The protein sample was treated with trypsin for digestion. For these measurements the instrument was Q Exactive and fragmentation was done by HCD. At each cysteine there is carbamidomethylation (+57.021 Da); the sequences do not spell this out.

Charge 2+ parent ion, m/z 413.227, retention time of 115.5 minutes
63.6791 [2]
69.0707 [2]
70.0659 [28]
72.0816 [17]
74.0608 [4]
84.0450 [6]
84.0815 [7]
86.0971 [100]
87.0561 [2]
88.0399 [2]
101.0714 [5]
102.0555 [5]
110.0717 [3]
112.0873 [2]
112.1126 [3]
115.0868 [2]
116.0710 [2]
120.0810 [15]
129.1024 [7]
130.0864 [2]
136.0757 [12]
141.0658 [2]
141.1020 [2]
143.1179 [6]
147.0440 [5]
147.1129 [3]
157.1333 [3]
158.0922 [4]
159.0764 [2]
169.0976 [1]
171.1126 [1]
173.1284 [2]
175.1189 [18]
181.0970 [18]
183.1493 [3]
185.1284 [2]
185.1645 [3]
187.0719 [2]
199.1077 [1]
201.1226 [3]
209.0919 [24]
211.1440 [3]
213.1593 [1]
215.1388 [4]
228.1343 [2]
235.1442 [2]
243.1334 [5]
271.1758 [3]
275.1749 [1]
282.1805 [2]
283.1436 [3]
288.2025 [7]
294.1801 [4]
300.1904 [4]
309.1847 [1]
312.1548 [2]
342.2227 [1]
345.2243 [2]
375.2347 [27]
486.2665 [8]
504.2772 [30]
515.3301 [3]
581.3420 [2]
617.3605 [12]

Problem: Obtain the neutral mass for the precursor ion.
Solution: Evaluating 2 × (m/z − 1.00728) gives 824.439 Da.

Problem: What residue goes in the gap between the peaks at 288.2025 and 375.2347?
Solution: Here the gap is 87.0322, a match for serine (S) with its residue mass of 87.0320.

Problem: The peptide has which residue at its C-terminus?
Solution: Arginine, i.e. R.

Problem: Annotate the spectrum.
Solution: 175.1189 (y1); 288.2025 (y2); 375.2347 (y3); 504.2772 (y4); 617.3605 (y5); 309.1847 (y5 2+); 209.0919 (b2); 158.0922 (y1-NH3); 271.1758 (y2-NH3); 486.2665 (y4-H2O); 84.0450 (a1); 181.0970 (a2); 294.1801 (a3); 173.1284 (internal SL-CO); 183.1493 (internal PI-CO); 201.1226 (internal SL); 211.1440 (internal PI); 215.1388 (internal IE-CO); 243.1334 (internal IE); 70.0659 (immonium P); 86.0971 (immonium L/I); 101.0714 (immonium Q); 102.0555 (immonium E); 112.0873 (immonium R-NH3)

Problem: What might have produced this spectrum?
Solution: {"[Gln->pyro-Glu]-QPIESLR": 0.98}

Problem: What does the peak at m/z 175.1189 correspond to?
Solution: Peak m/z 175.1189 -> y1: the last residue (R), charge 1+.

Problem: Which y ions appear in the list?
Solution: y1, y2, y3, y4 and y5.